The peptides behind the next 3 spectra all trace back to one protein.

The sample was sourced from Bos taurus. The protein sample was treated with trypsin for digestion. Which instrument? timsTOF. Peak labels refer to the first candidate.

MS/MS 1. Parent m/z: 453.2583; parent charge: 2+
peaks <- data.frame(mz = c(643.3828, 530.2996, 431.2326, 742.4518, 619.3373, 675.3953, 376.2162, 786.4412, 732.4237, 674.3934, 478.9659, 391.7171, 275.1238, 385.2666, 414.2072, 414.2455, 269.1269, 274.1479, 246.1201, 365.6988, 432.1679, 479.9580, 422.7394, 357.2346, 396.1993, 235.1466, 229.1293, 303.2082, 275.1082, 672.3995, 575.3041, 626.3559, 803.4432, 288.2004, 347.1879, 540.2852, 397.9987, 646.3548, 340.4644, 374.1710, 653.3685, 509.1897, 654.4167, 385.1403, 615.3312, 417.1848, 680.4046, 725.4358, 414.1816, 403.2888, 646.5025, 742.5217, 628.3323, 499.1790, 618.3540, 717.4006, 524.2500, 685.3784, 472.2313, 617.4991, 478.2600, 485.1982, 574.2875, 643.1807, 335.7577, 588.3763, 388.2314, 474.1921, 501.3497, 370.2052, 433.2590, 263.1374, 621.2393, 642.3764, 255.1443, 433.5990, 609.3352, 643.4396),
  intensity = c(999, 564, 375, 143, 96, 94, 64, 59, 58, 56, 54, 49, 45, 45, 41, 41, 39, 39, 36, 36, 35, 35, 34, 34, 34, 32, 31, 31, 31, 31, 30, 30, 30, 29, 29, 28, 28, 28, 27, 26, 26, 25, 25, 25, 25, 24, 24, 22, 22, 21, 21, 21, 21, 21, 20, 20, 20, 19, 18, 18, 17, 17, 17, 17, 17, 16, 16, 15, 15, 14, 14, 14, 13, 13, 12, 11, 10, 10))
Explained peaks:
b2: 263.14
b3: 376.22
y4-NH3: 414.21
y4: 431.23
y5: 530.30
y6-NH3: 626.36
y6: 643.38
y7: 742.45
Possible identities: {"YVIVGAQR": 0.98}

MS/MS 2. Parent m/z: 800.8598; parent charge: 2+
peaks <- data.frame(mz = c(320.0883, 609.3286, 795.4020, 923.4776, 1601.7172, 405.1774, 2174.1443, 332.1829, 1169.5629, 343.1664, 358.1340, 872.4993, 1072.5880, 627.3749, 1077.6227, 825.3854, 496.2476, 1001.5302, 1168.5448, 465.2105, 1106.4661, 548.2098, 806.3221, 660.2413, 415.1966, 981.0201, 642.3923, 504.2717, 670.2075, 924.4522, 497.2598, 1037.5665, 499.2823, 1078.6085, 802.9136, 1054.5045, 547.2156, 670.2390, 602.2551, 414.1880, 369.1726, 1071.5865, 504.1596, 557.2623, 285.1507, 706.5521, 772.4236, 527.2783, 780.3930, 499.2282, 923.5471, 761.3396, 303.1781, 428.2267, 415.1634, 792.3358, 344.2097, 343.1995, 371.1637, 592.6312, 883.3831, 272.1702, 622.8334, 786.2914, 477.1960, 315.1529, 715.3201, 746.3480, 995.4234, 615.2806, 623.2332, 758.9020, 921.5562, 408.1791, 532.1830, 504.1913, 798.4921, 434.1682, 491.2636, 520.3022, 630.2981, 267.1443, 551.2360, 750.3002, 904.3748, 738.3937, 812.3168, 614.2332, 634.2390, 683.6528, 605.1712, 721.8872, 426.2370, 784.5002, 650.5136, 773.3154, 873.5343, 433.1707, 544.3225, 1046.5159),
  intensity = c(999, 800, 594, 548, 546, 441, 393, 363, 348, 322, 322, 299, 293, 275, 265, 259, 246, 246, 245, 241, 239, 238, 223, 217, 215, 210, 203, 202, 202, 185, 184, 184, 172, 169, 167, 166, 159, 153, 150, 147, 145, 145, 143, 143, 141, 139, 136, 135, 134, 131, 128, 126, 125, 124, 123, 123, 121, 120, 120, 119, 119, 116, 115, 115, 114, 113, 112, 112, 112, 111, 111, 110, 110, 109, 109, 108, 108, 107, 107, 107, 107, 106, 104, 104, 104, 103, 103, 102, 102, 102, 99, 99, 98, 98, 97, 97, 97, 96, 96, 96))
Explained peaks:
internal-GLN: 285.15
b3: 320.09
b4-CH4SO: 369.17
a4: 405.18
b4-H2O: 415.16
internal-QWL: 428.23
b4: 433.17
y4: 496.25
b5: 547.22
y5: 609.33
b6-H2O: 660.24
precursor-NH3++: 792.34
y6: 795.40
y7: 923.48
y8: 1054.50
y9: 1168.54
Possible identities: {"DM(ox)GLNMQWLYSAR": 0.99}

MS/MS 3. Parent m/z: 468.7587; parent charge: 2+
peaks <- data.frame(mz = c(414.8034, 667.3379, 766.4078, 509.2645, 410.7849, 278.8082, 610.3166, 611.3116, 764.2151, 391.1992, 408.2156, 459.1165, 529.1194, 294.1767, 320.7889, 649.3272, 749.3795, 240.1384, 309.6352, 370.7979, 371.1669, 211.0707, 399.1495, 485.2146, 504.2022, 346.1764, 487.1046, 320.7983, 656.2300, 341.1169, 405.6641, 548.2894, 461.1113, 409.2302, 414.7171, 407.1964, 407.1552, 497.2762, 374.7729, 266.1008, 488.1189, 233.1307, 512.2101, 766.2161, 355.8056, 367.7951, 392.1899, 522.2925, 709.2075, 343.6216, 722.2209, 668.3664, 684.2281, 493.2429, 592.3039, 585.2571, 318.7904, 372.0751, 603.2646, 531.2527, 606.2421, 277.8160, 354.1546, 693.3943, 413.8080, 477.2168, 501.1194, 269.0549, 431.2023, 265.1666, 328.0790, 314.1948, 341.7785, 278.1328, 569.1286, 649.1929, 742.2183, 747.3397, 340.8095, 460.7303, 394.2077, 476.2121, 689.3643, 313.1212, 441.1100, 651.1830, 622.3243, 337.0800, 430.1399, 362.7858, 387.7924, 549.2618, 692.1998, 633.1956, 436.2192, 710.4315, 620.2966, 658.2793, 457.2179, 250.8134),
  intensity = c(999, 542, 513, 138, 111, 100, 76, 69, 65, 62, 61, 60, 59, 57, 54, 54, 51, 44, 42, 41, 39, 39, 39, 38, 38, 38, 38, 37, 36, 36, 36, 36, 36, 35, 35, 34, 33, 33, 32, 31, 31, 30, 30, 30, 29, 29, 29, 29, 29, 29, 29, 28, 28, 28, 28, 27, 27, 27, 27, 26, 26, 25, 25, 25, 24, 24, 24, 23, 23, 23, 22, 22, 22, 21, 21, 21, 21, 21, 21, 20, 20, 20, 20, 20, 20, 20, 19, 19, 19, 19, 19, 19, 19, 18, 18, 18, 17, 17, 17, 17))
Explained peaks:
y2: 294.18
y3-NH3: 391.20
y4: 509.26
y5-H2O: 592.30
y5: 610.32
y6-H2O: 649.33
y6: 667.34
y7-NH3: 749.38
y7: 766.41
Possible identities: {"AVVGTTNFK": 0.99}

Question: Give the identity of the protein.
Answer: Transferrin receptor protein 1 (TFRC, A0AAA9U1C1).

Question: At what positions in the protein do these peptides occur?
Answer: YVIVGAQR (448-455), AVVGTTNFK (533-541), DMGLNMQWLYSAR (680-692).

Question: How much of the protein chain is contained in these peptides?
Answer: They cover 30 of 806 residues (4%).